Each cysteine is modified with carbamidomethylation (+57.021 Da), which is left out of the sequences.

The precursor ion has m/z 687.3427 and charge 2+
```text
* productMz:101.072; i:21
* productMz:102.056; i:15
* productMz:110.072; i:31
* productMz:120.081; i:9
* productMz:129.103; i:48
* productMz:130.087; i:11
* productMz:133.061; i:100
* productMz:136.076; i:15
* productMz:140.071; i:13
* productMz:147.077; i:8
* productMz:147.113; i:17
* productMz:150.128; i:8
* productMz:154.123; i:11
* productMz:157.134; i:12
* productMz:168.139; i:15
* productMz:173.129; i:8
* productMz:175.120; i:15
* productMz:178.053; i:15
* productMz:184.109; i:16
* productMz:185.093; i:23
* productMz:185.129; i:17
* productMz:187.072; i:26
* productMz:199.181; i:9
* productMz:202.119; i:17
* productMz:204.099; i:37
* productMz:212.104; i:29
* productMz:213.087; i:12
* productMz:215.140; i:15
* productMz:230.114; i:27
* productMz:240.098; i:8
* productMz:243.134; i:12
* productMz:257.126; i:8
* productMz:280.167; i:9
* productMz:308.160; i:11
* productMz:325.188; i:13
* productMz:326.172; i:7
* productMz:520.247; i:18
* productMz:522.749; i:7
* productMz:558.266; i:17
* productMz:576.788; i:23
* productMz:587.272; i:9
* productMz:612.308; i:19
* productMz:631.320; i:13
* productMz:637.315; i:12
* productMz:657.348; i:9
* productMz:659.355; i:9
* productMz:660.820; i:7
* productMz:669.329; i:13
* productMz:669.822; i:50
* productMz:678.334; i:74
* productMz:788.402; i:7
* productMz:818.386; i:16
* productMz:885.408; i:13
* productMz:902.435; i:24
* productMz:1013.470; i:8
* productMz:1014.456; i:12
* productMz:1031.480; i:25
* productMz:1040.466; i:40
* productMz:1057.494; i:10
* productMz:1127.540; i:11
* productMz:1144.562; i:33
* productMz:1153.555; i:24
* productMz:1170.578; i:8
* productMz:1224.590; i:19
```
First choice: QTLENERGELAN (prob. 99%)
Chemical formula: C55H92N18O23; Monoisotopic mass: 1372.6583 Da; Explained intensity: 61%; Bonds covered: 7 of 11; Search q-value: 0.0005; Source protein: Myosin-9 (MYH9, P35579); Position in protein: 1220-1231; Order not shown by the fragments: Q1-T2, N5-E6, R7-E9
Matched peaks: 101.072 is a1, 102.056 is immonium E, 133.061 is y1, 157.134 is int(LA-CO), 185.129 is int(LA), 187.072 is y2-NH3, 202.119 is a2, 204.099 is y2, 212.104 is b2-H2O, 213.087 is b2-NH3, 215.140 is int(TL), 230.114 is b2, 243.134 is int(LE), 325.188 is b3-H2O, 326.172 is b3-NH3, 520.247 is b9-H2O^2+, 576.788 is b10-H2O^2+, 612.308 is b11-H2O^2+, 659.355 is y6, 678.334 is prec-H2O^2+, 885.408 is y8-NH3, 902.435 is y8, 1013.470 is y9-H2O, 1014.456 is y9-NH3, 1031.480 is y9, 1040.466 is b9-NH3, 1057.494 is b9, 1127.540 is y10-NH3, 1144.562 is y10, 1153.555 is b10-NH3, 1170.578 is b10, 1224.590 is b11-NH3

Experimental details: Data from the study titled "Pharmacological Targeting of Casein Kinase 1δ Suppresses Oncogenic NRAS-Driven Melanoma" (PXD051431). The sample derives from Homo sapiens. The sample: strain: SK-MEL-103; material: cells; treatment: bait: FLAG-S-NRAS Q61R; extract: tandem affinity purification (anti-FLAG then S-protein). Cleavage enzyme: trypsin. Instrument: Q Exactive (fragmentation by HCD).